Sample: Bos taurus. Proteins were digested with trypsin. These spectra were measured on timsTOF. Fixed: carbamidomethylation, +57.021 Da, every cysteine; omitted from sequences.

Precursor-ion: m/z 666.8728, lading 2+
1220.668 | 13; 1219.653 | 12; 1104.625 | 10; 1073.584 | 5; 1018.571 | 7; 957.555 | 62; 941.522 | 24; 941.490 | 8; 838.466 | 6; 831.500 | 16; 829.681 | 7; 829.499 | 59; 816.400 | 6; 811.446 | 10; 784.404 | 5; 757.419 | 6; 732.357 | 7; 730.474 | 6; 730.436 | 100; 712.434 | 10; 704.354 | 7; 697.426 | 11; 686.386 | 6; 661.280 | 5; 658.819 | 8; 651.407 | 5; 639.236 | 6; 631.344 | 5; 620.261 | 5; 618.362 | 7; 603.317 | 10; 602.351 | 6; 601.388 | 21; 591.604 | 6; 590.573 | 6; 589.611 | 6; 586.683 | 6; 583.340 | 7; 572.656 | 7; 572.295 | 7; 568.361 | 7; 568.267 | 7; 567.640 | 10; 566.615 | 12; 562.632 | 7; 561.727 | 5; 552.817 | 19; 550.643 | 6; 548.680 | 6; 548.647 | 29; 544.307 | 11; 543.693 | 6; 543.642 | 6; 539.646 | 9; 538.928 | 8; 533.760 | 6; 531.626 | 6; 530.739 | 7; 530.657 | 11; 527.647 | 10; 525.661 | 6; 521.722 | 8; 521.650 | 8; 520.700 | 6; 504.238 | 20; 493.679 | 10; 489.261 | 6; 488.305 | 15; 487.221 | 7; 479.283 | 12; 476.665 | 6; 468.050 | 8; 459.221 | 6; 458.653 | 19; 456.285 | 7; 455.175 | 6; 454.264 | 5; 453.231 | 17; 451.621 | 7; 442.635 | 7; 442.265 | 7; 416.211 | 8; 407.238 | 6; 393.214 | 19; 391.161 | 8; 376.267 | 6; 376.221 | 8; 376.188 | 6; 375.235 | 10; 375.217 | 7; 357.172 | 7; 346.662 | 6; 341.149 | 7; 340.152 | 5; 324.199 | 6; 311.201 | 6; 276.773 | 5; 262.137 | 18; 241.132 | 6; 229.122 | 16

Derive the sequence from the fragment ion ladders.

The 2+ precursor ion, m/z 666.8728, has neutral mass 1331.731 Da.

y ladder (C-terminus first), start = water + proton (19.018):
y2 262.137: +243.119 = a gap (could be D + K, or G + W, or R + S, in either order)
y3 375.217: +113.080 = L/I
y4 488.305: +113.088 = L/I
y5 601.388: +113.083 = L/I
y6 730.436: +129.048 = E
y7 829.499: +99.063 = V
y8 957.555: +128.056 = Q
y9 1104.625: +147.070 = F
y10 1219.653: +115.028 = D
Beyond the last y ion, up to the whole peptide (MH+): 113.09 = L/I

b ladder, starting at 1.007 for a proton, read from the N-terminus:
b2 229.122: +228.115 = a gap (could be D + L/I, or E + V, in either order)
b3 376.188: +147.066 = F
b4 504.238: +128.050 = Q
b5 603.317: +99.079 = V
b6 732.357: +129.040 = E

The steps fix LDFQVELLL<243.119>, where a mass stands for residues that they leave open. Leu and Ile weigh the same, so both are written L.

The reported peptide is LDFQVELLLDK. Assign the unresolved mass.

243.119: DK, 243.122 by calculation
The whole peptide comes to 1331.734 Da, against 1331.731 measured.

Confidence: 99%
Labelled peaks: 730.436 y6, 957.555 y8, 829.499 y7, 601.388 y5, 504.238 b4, 552.817 y9²⁺, 262.137 y2, 229.122 b2, 488.305 y4, 479.283 y8²⁺, 1219.653 y10, 544.307 y9-NH3²⁺, 1104.625 y9, 712.434 y6-H2O, 603.317 b5, 941.490 b8-NH3, 391.161 internal-DFQ, 375.217 y3, 732.357 b6, 357.172 internal-QVE, 487.221 b4-NH3, 704.354 a6, 376.188 b3